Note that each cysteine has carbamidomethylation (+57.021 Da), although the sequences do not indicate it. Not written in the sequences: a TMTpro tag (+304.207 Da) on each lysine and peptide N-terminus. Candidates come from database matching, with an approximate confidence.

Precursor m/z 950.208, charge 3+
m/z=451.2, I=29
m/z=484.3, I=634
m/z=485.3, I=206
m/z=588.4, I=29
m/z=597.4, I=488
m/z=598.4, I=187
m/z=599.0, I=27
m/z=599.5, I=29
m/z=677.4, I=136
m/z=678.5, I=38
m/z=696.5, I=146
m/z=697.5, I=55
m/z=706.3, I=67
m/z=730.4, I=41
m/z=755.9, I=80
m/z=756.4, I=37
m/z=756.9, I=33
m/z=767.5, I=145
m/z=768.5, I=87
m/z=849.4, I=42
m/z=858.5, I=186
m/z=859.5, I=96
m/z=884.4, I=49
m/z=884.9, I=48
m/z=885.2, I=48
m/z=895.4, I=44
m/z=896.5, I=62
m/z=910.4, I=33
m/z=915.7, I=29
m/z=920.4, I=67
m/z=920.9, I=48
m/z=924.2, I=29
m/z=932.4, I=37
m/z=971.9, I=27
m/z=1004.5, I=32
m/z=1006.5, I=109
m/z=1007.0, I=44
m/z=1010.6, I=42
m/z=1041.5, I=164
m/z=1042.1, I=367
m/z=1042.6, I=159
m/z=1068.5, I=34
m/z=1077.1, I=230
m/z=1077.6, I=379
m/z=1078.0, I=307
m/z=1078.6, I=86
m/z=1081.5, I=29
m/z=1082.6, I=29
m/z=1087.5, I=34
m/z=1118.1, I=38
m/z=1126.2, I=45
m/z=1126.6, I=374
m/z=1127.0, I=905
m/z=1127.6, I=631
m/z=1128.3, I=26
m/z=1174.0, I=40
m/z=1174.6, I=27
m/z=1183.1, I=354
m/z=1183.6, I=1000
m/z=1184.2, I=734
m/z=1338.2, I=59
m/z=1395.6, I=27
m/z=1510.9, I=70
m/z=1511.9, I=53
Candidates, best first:
1. AVLAAQPDIEVVGEAADGAAVIPLVR: secure
Chemical formula: C121[13C]7H215N31[15N]2O39
Theoretical neutral mass: 2847.6030 Da
Bonds covered: 12 of 25
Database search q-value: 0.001
Protein's organism: Streptomyces formicae
Neutral mass: 2847.602 Da
Order not shown by the fragments: A1-L3, P7-V12, G13-A15, P23-R26
Assigned peaks:
  484.3 y4
  485.3 y4 M+1
  588.4 b3
  597.4 y5
  598.4 y5 M+1
  696.5 y6
  697.5 y6 M+1
  730.4 b5
  755.9 b12²⁺
  767.5 y7
  768.5 y7 M+1
  858.5 b6
  859.5 b6 M+1
  884.4 b15²⁺
  895.4 y9
  1006.5 b18²⁺
  1010.6 y10
  1041.5 b19²⁺
  1077.6 b20²⁺
  1081.5 y11
  1127.0 b21²⁺
  1183.1 b22²⁺
  1510.9 b12
  1511.9 b12 M+1

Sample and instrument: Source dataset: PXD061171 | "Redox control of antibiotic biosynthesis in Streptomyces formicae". The material is from Streptomyces formicae. The sample: material: whole-cell biomass; medium: SFM agar; time: 5 days growth. Digestion of the proteins employed trypsin. Fragmentation by CID; spectra measured on Orbitrap Eclipse. Fragment tolerance: 0.5 m/z.